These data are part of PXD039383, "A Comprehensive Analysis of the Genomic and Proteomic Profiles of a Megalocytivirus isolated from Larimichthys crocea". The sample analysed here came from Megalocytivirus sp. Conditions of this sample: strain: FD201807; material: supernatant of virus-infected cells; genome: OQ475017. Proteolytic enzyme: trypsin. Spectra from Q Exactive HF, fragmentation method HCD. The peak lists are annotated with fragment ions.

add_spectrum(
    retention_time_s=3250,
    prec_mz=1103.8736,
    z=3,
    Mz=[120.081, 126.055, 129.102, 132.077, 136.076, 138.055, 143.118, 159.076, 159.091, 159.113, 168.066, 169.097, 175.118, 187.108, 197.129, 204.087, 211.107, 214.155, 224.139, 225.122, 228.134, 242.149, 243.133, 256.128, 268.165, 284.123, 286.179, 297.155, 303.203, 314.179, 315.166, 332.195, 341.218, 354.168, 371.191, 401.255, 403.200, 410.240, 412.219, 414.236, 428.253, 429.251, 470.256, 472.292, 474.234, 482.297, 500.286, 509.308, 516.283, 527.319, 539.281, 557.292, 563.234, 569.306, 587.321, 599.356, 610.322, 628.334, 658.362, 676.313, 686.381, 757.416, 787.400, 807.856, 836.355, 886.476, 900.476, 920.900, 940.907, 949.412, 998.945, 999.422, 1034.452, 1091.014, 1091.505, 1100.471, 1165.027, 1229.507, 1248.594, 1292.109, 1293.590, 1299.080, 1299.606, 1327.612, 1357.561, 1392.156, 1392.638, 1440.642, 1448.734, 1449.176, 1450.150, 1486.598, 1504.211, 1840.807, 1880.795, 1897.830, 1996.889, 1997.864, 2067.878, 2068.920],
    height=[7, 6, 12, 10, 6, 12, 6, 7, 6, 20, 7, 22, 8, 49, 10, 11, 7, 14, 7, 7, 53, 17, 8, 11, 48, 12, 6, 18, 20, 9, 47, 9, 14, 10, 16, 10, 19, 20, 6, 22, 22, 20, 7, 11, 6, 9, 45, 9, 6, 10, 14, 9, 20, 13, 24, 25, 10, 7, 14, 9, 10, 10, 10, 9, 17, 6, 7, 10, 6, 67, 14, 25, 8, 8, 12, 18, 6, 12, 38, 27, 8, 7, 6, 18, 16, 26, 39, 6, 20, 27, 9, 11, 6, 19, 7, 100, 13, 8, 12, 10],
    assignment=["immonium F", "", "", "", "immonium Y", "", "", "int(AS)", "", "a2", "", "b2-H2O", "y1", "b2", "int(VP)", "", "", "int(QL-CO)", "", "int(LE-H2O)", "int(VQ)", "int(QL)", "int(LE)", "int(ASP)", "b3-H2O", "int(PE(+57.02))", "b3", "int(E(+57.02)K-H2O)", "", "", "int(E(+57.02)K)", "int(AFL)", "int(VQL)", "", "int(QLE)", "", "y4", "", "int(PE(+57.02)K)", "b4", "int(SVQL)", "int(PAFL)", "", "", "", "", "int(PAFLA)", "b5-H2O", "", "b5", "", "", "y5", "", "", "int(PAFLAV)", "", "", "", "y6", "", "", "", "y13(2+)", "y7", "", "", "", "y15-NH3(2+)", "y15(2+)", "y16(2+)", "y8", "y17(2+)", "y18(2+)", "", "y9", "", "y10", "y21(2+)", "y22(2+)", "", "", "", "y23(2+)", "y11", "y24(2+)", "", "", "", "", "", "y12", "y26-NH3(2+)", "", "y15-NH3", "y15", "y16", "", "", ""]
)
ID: VSVQLEASPAFLAVPE(+57.02)KEQETYC(+57.02)IC(+57.02)GNGR
Confidence: leaning
Observed mass: 3308.599 Da